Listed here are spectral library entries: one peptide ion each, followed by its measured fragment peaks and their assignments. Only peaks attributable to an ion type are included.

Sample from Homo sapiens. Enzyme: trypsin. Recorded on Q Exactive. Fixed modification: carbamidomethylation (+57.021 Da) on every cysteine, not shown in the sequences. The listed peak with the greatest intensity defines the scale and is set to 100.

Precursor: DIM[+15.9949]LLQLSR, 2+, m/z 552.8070
175.119 25 y1
201.123 100 a2
229.118 29 b2
233.132 11 IM[+15.9949]-CO internal
261.126 6 IM[+15.9949] internal
262.151 13 y2
375.235 14 y3
376.153 38 b3
486.266 2 y4-NH3
503.293 49 y4
616.377 68 y5
729.460 76 y6
812.498 56 y7-CH4SO
876.495 26 y7
Estimated probability: 99%